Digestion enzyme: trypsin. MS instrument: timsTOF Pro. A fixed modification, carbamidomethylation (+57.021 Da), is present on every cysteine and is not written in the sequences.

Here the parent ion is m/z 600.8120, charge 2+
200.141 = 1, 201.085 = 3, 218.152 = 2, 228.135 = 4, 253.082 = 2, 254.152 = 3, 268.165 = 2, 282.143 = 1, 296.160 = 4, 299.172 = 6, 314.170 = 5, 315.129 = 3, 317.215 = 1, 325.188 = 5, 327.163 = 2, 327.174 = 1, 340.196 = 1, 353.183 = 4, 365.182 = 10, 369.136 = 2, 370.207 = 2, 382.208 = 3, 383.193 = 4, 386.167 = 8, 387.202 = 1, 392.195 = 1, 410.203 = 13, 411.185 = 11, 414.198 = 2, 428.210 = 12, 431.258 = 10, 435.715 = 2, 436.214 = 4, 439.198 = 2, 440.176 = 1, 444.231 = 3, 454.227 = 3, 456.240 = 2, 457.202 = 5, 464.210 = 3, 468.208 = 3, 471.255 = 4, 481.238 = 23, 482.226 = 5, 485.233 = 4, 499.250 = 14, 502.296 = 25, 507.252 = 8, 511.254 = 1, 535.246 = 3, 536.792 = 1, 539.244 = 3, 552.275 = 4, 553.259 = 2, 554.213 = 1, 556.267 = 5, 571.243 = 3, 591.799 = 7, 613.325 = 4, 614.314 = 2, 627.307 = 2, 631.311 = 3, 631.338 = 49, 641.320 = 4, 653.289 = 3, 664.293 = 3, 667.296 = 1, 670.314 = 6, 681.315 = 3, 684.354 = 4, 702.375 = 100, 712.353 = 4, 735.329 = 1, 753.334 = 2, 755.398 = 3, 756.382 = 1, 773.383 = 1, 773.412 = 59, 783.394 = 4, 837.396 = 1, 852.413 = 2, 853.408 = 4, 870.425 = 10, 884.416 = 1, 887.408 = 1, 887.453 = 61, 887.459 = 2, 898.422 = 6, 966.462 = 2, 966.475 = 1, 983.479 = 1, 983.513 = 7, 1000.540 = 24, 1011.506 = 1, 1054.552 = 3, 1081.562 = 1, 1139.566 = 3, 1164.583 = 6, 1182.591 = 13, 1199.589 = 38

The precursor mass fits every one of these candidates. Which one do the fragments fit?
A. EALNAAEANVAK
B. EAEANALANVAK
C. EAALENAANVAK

Best fit: A

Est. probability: 99%
Fragment assignments:
- 218.152: y2
- 317.215: y3
- 431.258: y4
- 502.296: y5
- 631.338: y6
- 702.375: y7
- 773.412: y8
- 887.459: y9
- 444.231: y9 2+
- 1000.540: y10
- 201.085: b2
- 314.170: b3
- 428.210: b4
- 499.250: b5
- 884.416: b9
- 983.479: b10
- 200.141: y2-H2O
- 613.325: y6-H2O
- 614.314: y6-NH3
- 755.398: y8-H2O
- 756.382: y8-NH3
- 870.425: y9-NH3
- 435.715: y9-NH3 2+
- 983.513: y10-NH3
- 1054.552: y11-NH3
- 296.160: b3-H2O
- 410.203: b4-H2O
- 411.185: b4-NH3
- 481.238: b5-H2O
- 482.226: b5-NH3
- 552.275: b6-H2O
- 553.259: b6-NH3
- 681.315: b7-H2O
- 753.334: b8-NH3
- 966.462: b10-NH3
- 471.255: a5
- 591.799: prec-H2O 2+
- 228.135: int LN
- 299.172: int ALN
- 315.129: int EAN
- 370.207: int ALNA
- 386.167: int NAAE
- 414.198: int EANV